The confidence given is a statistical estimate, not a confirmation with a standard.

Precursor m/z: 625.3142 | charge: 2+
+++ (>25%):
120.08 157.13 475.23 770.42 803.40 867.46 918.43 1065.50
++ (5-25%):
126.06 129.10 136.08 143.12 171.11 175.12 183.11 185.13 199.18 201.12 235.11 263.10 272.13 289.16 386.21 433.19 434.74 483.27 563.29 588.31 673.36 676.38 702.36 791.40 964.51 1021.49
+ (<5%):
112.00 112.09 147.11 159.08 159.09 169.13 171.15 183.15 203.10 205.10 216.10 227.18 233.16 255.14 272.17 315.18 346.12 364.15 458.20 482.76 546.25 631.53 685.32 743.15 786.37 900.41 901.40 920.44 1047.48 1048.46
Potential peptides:
1. AIFDTNLGENR [0.99]
Monoisotopic mass: 1248.6099 Da | Mass error: +3.2 ppm | Share of listed intensity explained: 63% | Backbone bonds with an ion: 8 of 10 | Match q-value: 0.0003 | Protein: Uncharacterized protein (TPE_1130, S6A3J8) | Residues: 151-161 | Stretches of unproven order: A1-I2, G8-E9
Explained peaks: 157.13 a2, 120.08 immonium F, 803.40 y7, 918.43 y8, 1065.50 y9, 475.23 y4, 185.13 b2, 175.12 y1, 289.16 y2, 588.31 y5, 702.36 y6, 171.11 LG internal, 143.12 LG-CO internal, 263.10 FD internal, 235.11 FD-CO internal, 272.13 y2-NH3, 901.40 y8-NH3, 458.20 y4-NH3, 900.41 y8-H2O, 1047.48 y9-H2O, 685.32 y6-NH3, 112.09 immonium R-NH3, 786.37 y7-NH3, 216.10 TN internal, 364.15 FDT internal
Looks chimeric with: LLTEDIYQPR, 2+, precursor 624.34. Ions: 227.18 b2, 272.17 y2, 563.29 y4, 676.38 y5, 791.40 y6, 1021.49 y8

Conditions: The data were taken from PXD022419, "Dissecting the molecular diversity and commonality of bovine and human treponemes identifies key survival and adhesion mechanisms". Conditions of this sample: organism: Treponema pedis; material: cell pellet. Digestion of the proteins employed trypsin. Data were collected on Q Exactive.